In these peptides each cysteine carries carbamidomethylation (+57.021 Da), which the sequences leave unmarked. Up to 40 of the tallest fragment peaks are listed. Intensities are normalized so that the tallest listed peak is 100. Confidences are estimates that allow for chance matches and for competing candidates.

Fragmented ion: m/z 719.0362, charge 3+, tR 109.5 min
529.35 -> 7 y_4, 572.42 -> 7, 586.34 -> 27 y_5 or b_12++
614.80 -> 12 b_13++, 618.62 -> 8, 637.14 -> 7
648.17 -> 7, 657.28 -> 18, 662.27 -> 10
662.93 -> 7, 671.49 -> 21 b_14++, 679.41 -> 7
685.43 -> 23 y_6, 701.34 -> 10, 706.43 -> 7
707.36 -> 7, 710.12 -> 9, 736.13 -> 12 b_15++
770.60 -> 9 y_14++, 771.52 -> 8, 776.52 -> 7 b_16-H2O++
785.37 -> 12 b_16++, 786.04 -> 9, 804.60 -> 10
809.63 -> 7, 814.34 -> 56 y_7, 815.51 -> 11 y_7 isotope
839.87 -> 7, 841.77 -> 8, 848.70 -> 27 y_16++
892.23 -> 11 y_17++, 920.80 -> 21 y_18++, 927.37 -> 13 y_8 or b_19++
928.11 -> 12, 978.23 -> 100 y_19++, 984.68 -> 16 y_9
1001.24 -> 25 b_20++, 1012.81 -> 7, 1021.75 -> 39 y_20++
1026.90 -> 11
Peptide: LSDGSGVAHFAEGIEVGQVFK[Label:13C(6)15N(2)] [near certain, 99%]
Chemical formula: C90[13C]6H147N23[15N]2O31
Theoretical neutral mass: 2154.0837 Da
Mass error: +1.4 ppm
Share of listed intensity explained: 71%
Cleavages seen: 13 of 20
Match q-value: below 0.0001
Source protein: Proline--tRNA ligase (proS, A6QGG3)
Location: 392-412

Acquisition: The sample under study is from Staphylococcus aureus subsp. aureus str. Newman. Cleavage enzyme: trypsin. For these spectra the fragmentation method was CID. Fragment m/z values are accurate only to about 0.5.